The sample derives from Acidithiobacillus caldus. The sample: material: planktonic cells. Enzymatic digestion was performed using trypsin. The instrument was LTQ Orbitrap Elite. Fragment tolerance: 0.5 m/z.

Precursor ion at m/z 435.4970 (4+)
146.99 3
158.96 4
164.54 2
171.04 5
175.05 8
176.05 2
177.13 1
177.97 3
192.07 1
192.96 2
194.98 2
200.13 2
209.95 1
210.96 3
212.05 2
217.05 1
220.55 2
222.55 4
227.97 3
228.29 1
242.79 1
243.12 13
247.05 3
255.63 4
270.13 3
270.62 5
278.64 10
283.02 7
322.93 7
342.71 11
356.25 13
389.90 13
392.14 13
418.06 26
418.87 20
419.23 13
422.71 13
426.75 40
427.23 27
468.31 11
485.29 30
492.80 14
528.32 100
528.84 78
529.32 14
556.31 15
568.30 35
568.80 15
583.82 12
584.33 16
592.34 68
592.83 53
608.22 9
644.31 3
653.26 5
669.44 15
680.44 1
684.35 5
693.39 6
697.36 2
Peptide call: KVQEAQANNSRRPIK [high, 99%]
Modified residues: none | Share of listed intensity explained: 36% | Backbone bonds with an ion: 6 of 14 | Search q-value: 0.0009 | Protein: Small ribosomal subunit protein uS19 (rpsS, A0A1E7YTS2) | Residues: 18-32 | Organism: Acidithiobacillus caldus | Observed mass: 1737.959 Da | Order not fixed by the main ion series: K1-Q3, A7-S10, R11-I14
Marked peaks: 146.99 (y1+ +K), 669.44 (y5+), 528.32 (y9++), 592.34 (y10++ +Q), 356.25 (b3+ +KVQ), 485.29 (b4+ +E), 556.31 (b5+ +A), 278.64 (b5++), 684.35 (b6+ +Q), 342.71 (b6++), 468.31 (b4-NH3+), 243.12 (b4++ or y2-NH3+)